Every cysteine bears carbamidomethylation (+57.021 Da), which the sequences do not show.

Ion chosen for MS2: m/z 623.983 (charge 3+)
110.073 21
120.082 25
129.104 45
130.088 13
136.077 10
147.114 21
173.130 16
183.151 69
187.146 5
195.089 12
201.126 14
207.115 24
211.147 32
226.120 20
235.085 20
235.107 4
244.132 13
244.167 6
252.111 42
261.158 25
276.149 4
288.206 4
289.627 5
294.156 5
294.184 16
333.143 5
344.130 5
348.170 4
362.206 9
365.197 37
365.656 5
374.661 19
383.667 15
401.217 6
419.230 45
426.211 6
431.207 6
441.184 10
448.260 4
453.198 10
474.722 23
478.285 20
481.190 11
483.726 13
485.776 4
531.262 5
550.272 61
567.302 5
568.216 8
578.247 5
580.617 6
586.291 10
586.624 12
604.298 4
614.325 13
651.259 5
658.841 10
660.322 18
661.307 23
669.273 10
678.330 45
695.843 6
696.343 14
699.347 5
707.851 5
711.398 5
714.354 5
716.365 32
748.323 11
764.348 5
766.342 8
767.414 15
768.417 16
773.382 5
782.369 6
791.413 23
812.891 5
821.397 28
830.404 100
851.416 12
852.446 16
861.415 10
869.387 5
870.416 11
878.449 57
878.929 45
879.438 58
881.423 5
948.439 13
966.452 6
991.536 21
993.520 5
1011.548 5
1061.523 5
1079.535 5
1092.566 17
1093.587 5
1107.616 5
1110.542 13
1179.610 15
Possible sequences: {"LPPMDHSTISLQMGTNK": "99%"}
Formula: C79H132N22O26S2 | Cleavages seen: 14 of 16 | Protein: Calponin-2 (CNN2, Q99439) | Taxon: Homo sapiens | Observed mass: 1868.927 Da | Residues the ladder does not order: P3-M4, S7-T8
Peak annotations: imm(H) (110.073), y1-H2O (129.104), y1-NH3 (130.088), y1 (147.114), internal IS-CO (173.130), a2 (183.151), internal IS (201.126), b2 (211.147), y2-NH3 (244.132), y2 (261.158), internal PMD (344.130), y3 (362.206), y4-H2O (401.217), y4 (419.230), b8-H2O²⁺ (431.207), internal PPMD (441.184), internal PMDH (481.190), b10-H2O²⁺ (531.262), y5 (550.272), internal PPMDH (578.247), y16³⁺ (586.291), y16³⁺+i (586.624), y12²⁺ (658.841), y6-H2O (660.322), y6-NH3 (661.307), internal PMDHST (669.273), y6 (678.330), y13-NH3²⁺ (707.851), y13²⁺ (716.365), y7 (791.413), y15-H2O²⁺ (821.397), y15²⁺ (830.404), y8-NH3 (861.415), y16-NH3²⁺ (870.416), y8 (878.449), y16²⁺ (878.929), y16²⁺+i (879.438), y9 (991.536), b10-H2O (1061.523), b10 (1079.535), y11 (1179.610)

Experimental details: The material is from Homo sapiens. Fragmentation = HCD.